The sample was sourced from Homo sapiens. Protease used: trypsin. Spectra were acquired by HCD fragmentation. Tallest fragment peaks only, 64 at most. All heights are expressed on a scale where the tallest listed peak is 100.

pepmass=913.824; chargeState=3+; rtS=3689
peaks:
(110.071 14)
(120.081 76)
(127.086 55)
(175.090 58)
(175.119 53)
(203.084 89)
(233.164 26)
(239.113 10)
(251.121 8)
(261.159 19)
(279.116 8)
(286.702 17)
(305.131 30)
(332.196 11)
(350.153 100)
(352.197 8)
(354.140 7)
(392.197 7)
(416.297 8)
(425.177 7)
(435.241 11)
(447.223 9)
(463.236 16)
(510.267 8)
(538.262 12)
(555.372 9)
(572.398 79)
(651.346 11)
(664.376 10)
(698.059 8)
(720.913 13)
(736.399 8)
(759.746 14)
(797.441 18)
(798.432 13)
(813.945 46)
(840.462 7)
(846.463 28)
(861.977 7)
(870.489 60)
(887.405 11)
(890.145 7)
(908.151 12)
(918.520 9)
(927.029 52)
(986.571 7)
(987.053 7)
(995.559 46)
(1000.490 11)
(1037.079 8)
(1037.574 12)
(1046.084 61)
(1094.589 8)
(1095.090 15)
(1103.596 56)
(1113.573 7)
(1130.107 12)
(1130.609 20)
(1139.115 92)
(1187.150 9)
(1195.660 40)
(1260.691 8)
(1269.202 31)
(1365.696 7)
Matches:
#1 AMFLADTHLLGEFLGHWLDKLRR (confident, 99%)
Molecular formula: C127H195N35O31S
Theoretical neutral mass: 2738.4479 Da
Cleavages seen: 13 of 22
Taxon: Homo sapiens
Order not shown by the fragments: G11-E12, F13-D19, K20-R22
What each peak is: 110.071 is imm. H; 120.081 is imm. F; 175.090 is a2; 175.119 is y1; 203.084 is b2; 233.164 is internal FL-CO; 239.113 is internal TH; 251.121 is internal MF-CO; 261.159 is internal FL; 279.116 is internal MF; 286.702 is y4++; 332.196 is internal FLA; 350.153 is b3; 352.197 is internal THL; 354.140 is internal DTH; 392.197 is internal MFL; 425.177 is internal ADTH; 435.241 is a4; 447.223 is internal FLAD; 463.236 is b4; 555.372 is y4-NH3; 572.398 is y4; 720.913 is y11++; 797.441 is y20+++; 813.945 is y13++; 846.463 is y21+++; 861.977 is y14-NH3++; 870.489 is y14++; 887.405 is b8; 890.145 is y22+++; 908.151 is precursor-NH3+++; 918.520 is y15-NH3++; 927.029 is y15++; 987.053 is y16-NH3++; 995.559 is y16++; 1000.490 is b9; 1037.079 is y17-H2O++; 1037.574 is y17-NH3++; 1046.084 is y17++; 1094.589 is y18-H2O++; 1095.090 is y18-NH3++; 1103.596 is y18++; 1113.573 is b10; 1130.107 is y19-H2O++; 1130.609 is y19-NH3++; 1139.115 is y19++; 1187.150 is y20-NH3++; 1195.660 is y20++